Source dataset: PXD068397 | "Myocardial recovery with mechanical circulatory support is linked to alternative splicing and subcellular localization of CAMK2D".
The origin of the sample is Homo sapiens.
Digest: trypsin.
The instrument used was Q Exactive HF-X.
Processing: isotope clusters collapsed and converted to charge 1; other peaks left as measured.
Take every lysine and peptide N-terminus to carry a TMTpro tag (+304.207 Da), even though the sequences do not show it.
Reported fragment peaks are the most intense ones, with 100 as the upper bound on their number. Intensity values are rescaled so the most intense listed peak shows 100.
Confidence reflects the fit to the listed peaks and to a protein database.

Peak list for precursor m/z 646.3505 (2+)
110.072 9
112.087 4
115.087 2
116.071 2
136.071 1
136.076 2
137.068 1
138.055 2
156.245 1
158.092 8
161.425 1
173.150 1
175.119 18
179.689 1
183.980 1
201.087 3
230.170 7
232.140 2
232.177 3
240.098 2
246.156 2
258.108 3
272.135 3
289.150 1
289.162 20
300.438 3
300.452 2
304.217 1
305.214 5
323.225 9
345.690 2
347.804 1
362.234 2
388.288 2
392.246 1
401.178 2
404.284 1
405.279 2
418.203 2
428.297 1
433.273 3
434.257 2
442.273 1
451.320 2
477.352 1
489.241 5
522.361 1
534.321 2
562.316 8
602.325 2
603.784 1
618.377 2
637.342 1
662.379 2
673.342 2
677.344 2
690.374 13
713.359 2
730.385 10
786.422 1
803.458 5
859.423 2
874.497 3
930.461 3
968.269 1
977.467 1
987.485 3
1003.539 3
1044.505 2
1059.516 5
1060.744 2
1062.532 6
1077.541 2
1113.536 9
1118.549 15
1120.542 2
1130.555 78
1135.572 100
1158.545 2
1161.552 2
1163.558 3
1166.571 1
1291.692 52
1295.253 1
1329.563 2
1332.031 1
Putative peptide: GAEQLAEGGR
P(correct): 0.99
Mass error: +0.9 ppm | Matched intensity: 37% | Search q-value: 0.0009 | Organism: Homo sapiens | Neutral mass: 1290.686 Da | Order not fixed by the main ion series: none
Assigned peaks:
112.09: imm(R-NH3)
158.09: y1-NH3
175.12: y1
232.14: y2
240.10: internal AEG-H2O
258.11: internal AEG
272.14: y3-NH3
289.16: y3
305.21: whole tag
362.23: b1
401.18: y4-NH3
405.28: a2
418.20: y4
433.27: b2
489.24: y5
534.32: a3
562.32: b3
602.33: y6
637.34: precursor-H2O 2+
662.38: a4
673.34: b4-NH3
690.37: b4
713.36: y7-NH3
730.39: y7
803.46: b5
859.42: y8
874.50: b6
930.46: y9
1003.54: b7
1291.69: precursor